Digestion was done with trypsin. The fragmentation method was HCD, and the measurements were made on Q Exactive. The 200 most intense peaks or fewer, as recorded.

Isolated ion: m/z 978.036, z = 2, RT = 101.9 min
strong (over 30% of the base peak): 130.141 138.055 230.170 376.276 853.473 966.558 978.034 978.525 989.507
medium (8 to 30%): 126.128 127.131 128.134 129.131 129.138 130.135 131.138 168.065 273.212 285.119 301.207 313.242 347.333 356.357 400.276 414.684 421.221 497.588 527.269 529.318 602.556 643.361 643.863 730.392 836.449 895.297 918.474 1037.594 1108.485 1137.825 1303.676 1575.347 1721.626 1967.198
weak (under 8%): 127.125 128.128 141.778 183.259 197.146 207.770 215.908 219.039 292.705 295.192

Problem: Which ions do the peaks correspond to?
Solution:
y1 +K(tmt) 376.276
y2 +C(triox) 527.269
y5 +GIR 853.473
y6 +I 966.558
y7 +A 1037.594
b1 +(tmt)-A 301.207
b2 +V 400.276
b3 +E 529.318
b4 +N 643.361
b5 +S 730.392
b7 +ST 918.474
b8 +A 989.507
y5-NH3 836.449
a1 273.212
precursor(2+) 978.034
whole tag 230.170
tag reporter 126.128
tag reporter 127.125
tag reporter 127.131
tag reporter 128.128
tag reporter 128.134
tag reporter 129.131
tag reporter 129.138
tag reporter 130.135
tag reporter 130.141
tag reporter 131.138

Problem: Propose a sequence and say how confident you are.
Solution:
#1 (tmt)-AVENSSTAIGIRC(triox)K(tmt) 0.90

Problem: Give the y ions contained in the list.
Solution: y1, y2, y5, y6 and y7.

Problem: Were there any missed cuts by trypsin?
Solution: The chain stayed uncut after R12, which makes 1.